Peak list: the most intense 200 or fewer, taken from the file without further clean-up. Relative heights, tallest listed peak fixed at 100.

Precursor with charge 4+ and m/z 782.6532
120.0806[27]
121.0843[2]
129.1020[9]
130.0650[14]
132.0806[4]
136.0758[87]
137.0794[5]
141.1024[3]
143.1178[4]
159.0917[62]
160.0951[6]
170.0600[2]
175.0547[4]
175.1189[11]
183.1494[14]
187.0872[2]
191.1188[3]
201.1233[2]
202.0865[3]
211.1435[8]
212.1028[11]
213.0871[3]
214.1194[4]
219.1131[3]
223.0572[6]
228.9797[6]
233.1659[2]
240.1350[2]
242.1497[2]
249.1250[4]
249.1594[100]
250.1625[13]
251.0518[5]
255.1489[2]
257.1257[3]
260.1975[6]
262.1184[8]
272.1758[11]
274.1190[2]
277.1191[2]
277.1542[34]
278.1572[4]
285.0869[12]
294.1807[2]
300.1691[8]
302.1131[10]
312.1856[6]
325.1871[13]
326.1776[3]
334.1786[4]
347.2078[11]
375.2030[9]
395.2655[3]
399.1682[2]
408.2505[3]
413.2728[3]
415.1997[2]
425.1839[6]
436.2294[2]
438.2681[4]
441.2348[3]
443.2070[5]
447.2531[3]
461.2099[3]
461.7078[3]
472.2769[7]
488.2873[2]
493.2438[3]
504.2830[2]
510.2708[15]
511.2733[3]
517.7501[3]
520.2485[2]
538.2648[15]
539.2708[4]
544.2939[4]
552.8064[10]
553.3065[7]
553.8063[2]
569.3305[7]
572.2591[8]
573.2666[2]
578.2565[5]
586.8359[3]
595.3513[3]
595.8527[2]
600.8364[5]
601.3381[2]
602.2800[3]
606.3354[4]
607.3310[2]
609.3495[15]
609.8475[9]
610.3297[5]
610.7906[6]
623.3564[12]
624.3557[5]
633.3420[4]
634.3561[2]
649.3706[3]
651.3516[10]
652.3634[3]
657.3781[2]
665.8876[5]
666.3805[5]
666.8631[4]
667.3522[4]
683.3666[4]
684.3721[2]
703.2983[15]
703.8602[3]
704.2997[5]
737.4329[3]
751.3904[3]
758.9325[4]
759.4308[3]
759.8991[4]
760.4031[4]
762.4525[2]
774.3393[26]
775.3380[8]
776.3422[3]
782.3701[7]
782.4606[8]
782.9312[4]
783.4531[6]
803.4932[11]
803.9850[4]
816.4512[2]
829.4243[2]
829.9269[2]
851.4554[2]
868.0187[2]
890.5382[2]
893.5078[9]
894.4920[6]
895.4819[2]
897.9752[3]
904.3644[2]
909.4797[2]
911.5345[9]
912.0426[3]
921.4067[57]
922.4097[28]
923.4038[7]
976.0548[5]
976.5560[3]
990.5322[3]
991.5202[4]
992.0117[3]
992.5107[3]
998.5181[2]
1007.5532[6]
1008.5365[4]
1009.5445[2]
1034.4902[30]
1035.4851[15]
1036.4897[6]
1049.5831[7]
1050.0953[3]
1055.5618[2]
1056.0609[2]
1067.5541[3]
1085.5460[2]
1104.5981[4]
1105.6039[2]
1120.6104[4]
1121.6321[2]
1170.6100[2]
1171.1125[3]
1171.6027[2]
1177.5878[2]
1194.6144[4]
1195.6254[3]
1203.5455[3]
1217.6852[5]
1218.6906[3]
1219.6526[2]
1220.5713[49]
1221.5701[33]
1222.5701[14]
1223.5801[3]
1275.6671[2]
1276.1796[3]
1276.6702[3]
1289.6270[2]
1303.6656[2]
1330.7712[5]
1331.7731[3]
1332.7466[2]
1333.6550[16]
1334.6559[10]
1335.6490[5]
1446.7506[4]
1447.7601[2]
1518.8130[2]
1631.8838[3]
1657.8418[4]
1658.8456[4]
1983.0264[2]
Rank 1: YIWDPITEKPLNPNLIWIFAMEMHR
Match confidence: very high, 99%
PTMs: none; Bonds covered: 15 of 24; Precursor neutral mass: 3126.584 Da
Labelled peaks: 175.1189 -> y1, 572.2591 -> y4, 703.2983 -> y5, 774.3393 -> y6, 921.4067 -> y7, 461.2099 -> y7²⁺, 1034.4902 -> y8, 517.7501 -> y8²⁺, 1220.5713 -> y9, 610.7906 -> y9²⁺, 1333.6550 -> y10, 1446.7506 -> y11, 1657.8418 -> y13, 829.4243 -> y13²⁺, 991.5202 -> y16²⁺, 1055.5618 -> y17²⁺, 1170.6100 -> y19²⁺, 1275.6671 -> y21²⁺, 277.1542 -> b2, 578.2565 -> b4, 897.9752 -> b15²⁺, 1203.5455 -> y9-NH3, 602.2800 -> y9-NH3²⁺, 249.1594 -> a2, 183.1494 -> PI-CO internal, 191.1188 -> FA-CO internal, 211.1435 -> PI internal, 212.1028 -> NP internal, 213.0871 -> DP internal, 219.1131 -> FA internal, 272.1758 -> IW-CO internal, 274.1190 -> WD-CO internal, 300.1691 -> IW internal, 302.1131 -> WD internal, 325.1871 -> PLN internal, 399.1682 -> WDP internal, 415.1997 -> IWD internal, 438.2681 -> PNLI internal, 441.2348 -> PITE internal, 472.2769 -> ITEK internal, 569.3305 -> PITEK internal, 649.3706 -> PLNPNL internal, 666.3805 -> PITEKP internal, 737.4329 -> PNLIWI internal, 120.0806 -> imm(F), 136.0758 -> imm(Y), 159.0917 -> imm(W), 121.0843 -> imm(F)+i, 137.0794 -> imm(Y)+i, 160.0951 -> imm(W)+i, 250.1625 -> a2+i, 278.1572 -> b2+i, 461.7078 -> y7²⁺+i, 573.2666 -> y4+i, 704.2997 -> y5+i, 775.3380 -> y6+i, 776.3422 -> y6+2i, 829.9269 -> y13²⁺+i, 922.4097 -> y7+i, 1035.4851 -> y8+i, 1036.4897 -> y8+2i, 1056.0609 -> y17²⁺+i, 1171.1125 -> y19²⁺+i, 1221.5701 -> y9+i, 1222.5701 -> y9+2i, 1223.5801 -> y9+3i, 1276.1796 -> y21²⁺+i, 1276.6702 -> y21²⁺+2i, 1334.6559 -> y10+i, 1335.6490 -> y10+2i, 1447.7601 -> y11+i, 1658.8456 -> y13+i

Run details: Recorded for this sample: organism: Metallosphaera javensis; material: whole cells; treatment: none (host monoculture). Proteolytic enzyme: trypsin. For these measurements the instrument was Orbitrap Exploris 480 and fragmentation was done by HCD.